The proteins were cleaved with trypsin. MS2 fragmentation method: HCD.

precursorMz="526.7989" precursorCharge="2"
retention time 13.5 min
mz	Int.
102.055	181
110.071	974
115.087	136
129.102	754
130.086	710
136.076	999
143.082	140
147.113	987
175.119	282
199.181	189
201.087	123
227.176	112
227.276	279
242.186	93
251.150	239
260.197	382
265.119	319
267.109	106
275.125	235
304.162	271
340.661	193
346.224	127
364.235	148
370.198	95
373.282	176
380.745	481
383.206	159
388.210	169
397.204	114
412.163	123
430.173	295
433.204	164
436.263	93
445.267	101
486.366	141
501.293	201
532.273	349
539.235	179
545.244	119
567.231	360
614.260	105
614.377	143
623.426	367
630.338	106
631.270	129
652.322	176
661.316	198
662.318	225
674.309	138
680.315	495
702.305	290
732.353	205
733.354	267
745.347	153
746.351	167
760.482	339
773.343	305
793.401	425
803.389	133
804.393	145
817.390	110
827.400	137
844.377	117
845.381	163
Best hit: YEHHLLLK - 0.99
Calculated monoisotopic mass: 1051.5815 Da; Mass error: +1.7 ppm; Share of listed intensity explained: 66%; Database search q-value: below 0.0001; Observed mass: 1051.583 Da
Identified fragments:
ion	m/z
imm E	102.055
imm H	110.071
y1-H2O	129.102
y1-NH3	130.086
imm Y	136.076
y1	147.113
internal LL-CO	199.181
internal LL	227.176
y2-H2O	242.186
internal HL	251.150
y2	260.197
a2	265.119
internal EH	267.109
internal HH	275.125
b5++	340.661
internal HLL	364.235
y3	373.282
y6++	380.745
internal HHL	388.210
b6++	397.204
b3-H2O	412.163
b3	430.173
y7-H2O++	436.263
y7++	445.267
y4	486.366
internal HHLL	501.293
a4	539.235
b4	567.231
y5	623.426
a5	652.322
b5	680.315
y6	760.482
b6	793.401
Probably mixed in: REEESAAAAEVEER (3+), giving y1 175.119, y2 304.162, y3 433.204, y4 532.273, b5 631.270, y5 661.316, b6 702.305, y6 732.353, b7 773.343, y7 803.389, b8 844.377